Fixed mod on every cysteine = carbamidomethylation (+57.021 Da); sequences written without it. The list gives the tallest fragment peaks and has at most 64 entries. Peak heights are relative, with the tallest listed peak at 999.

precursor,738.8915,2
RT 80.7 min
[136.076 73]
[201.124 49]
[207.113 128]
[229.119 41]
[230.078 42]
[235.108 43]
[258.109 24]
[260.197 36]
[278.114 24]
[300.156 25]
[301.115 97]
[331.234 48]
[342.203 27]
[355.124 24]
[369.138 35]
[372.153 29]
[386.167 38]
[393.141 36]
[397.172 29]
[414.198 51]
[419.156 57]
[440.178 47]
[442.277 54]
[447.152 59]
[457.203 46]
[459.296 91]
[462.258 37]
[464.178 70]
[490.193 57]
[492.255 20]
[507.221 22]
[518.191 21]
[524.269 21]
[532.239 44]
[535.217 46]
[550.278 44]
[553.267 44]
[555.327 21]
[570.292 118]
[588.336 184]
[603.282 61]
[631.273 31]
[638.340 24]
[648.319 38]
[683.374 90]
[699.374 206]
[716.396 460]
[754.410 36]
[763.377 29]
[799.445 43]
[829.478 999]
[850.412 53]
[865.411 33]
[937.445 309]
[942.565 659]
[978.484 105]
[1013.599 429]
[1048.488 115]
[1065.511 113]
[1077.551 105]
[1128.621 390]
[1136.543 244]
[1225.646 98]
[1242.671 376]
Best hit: AYNDALIQEQALK - 0.99
Modified residues: none
Monoisotopic mass: 1475.7620 Da
Error: +4.4 ppm
Matched intensity: 69%
Bonds covered: 10 of 12
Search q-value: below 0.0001
Order not shown by the fragments: A1-Y2, L12-K13
Annotated peaks:
[136.076 73] "immonium Y"
[201.124 49] "?"
[207.113 128] "a_2"
[229.119 41] "?"
[230.078 42] "internal ND"
[235.108 43] "b_2"
[258.109 24] "internal QE"
[260.197 36] "y_2"
[278.114 24] "internal YN"
[300.156 25] "internal DAL"
[301.115 97] "internal NDA"
[331.234 48] "y_3"
[342.203 27] "?"
[355.124 24] "?"
[369.138 35] "?"
[372.153 29] "?"
[386.167 38] "internal QEQ"
[393.141 36] "internal YND"
[397.172 29] "?"
[414.198 51] "internal NDAL"
[419.156 57] "?"
[440.178 47] "?"
[442.277 54] "?"
[447.152 59] "b_4-NH3"
[457.203 46] "internal QEQA"
[459.296 91] "y_4"
[462.258 37] "?"
[464.178 70] "b_4"
[490.193 57] "?"
[492.255 20] "?"
[507.221 22] "a_5"
[518.191 21] "b_5-NH3"
[524.269 21] "?"
[532.239 44] "?"
[535.217 46] "b_5"
[550.278 44] "?"
[553.267 44] "?"
[555.327 21] "?"
[570.292 118] "?"
[588.336 184] "y_5"
[603.282 61] "?"
[631.273 31] "b_6-NH3"
[638.340 24] "?"
[648.319 38] "?"
[683.374 90] "?"
[699.374 206] "y_6-NH3"
[716.396 460] "y_6"
[754.410 36] "?"
[763.377 29] "?"
[799.445 43] "?"
[829.478 999] "y_7"
[850.412 53] "?"
[865.411 33] "?"
[937.445 309] "?"
[942.565 659] "y_8"
[978.484 105] "?"
[1013.599 429] "y_9"
[1048.488 115] "?"
[1065.511 113] "?"
[1077.551 105] "?"
[1128.621 390] "y_10"
[1136.543 244] "?"
[1225.646 98] "y_11-NH3"
[1242.671 376] "y_11"

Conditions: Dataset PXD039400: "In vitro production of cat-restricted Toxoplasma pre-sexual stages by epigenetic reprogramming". The study covers Homo sapiens and Toxoplasma gondii RH. Conditions of this sample: strain: RH AP2XII-1 mAID / AP2XI-2 mAID; material: infected human foreskin fibroblast cells; genotype: AP2XII-1 and AP2XI-2 conditional double knockdown (auxin-inducible degron); treatment: indole-3-acetic acid (AP2 depletion); time: 48 h; medium: DMEM with 10% fetal bovine serum. Digestion enzyme: trypsin. Spectrometer: Q Exactive HF.